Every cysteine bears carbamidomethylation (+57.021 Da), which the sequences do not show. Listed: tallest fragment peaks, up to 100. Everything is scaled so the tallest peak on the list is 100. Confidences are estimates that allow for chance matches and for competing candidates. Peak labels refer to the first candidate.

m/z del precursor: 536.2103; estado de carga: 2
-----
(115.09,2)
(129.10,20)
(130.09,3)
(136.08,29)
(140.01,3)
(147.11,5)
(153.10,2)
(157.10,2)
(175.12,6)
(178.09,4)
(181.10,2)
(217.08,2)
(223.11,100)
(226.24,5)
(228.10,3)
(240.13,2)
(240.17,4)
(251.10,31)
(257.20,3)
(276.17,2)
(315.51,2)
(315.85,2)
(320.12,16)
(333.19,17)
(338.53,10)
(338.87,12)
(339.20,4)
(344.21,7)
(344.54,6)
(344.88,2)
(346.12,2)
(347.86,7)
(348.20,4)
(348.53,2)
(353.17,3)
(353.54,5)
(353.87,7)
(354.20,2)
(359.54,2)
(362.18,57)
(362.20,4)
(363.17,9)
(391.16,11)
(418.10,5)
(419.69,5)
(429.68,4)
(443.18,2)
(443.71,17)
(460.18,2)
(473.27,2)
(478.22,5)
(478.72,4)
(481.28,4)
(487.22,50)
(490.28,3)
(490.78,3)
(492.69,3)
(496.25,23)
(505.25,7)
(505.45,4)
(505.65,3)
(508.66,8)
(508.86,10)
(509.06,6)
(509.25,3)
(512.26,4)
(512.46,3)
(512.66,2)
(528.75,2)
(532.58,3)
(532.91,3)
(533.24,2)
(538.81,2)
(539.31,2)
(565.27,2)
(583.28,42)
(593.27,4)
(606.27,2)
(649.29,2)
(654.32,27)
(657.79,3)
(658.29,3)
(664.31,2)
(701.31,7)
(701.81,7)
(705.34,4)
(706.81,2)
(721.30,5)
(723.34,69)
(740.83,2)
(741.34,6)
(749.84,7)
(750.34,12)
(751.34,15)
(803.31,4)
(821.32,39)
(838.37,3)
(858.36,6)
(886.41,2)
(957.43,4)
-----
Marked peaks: y1+ (175.12); y2+ (276.17); y3+ (333.19); y4+ (496.25); y5+ (583.28); y6+ (654.32); y7+ (821.32); y8++ (492.69); b2+ (251.10); b3+ (418.10); y5-H2O+ (565.27); y7-H3PO4+ (723.34); y7-H2O+ (803.31); y7-H3PO4++ (362.18); y8-H3PO4+ (886.41); y8-H3PO4++ (443.71); b3-H3PO4+ (320.12); b4-H3PO4+ (391.16); a2+ (223.11); precursor-H3PO4++ (487.22); Imm-Y (136.08)
Likeliest peptide: SYS(+79.97)ASYGTR
Reliability: firm
Modified residues: phosphorylation on S3; Elemental formula: C42H63N12O19P; Intensity explained: 62%; From protein: ABC family ABC transporter, putative (DUF3511) (At5g11970, Q9LYH6); Position in protein: 30-38; Neutral mass: 1070.406 Da; Order not fixed by the main ion series: none

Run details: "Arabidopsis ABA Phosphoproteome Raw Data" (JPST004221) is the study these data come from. The sample material stems from Arabidopsis thaliana. Sample details: strain: Col-0; genotype: wild type; material: shoot; treatment: abscisic acid (ABA); dose: 50 µM; time: 90 min; extract: phosphopeptide enrichment (HAMMOC). Cleaved with trypsin. How were the spectra acquired? On Q Exactive, using HCD.